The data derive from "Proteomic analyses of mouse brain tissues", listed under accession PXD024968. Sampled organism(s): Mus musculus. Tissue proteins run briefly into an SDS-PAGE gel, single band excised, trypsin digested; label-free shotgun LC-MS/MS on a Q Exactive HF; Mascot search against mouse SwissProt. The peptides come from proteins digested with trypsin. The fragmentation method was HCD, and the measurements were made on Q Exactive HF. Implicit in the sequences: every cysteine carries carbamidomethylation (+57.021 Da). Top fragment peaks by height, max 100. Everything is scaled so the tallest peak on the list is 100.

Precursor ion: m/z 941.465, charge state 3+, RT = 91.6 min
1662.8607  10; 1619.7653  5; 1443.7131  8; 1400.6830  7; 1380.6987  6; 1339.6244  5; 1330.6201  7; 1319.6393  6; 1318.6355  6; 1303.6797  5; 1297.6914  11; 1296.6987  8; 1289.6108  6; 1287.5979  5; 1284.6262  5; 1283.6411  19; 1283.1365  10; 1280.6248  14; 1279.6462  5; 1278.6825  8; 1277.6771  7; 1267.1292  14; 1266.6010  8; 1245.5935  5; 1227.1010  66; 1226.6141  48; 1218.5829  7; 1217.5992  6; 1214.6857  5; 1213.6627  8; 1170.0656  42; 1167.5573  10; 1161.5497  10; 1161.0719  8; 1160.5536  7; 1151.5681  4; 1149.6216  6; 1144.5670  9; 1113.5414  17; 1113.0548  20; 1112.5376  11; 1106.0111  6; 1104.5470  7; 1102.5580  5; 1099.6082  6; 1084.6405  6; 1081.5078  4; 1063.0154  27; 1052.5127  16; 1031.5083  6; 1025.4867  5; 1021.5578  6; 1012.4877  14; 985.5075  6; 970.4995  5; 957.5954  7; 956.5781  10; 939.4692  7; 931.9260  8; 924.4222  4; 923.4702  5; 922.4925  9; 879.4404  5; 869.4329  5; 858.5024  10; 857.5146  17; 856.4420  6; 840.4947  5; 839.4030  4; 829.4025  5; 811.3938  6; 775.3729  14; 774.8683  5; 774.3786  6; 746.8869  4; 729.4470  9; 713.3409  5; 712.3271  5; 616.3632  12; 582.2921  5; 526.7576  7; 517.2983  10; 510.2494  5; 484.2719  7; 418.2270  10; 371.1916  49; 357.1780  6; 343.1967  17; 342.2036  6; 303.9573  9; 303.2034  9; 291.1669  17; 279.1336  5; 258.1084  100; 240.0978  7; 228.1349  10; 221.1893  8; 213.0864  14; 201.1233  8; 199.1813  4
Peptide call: unknown
Observed mass: 2821.373 Da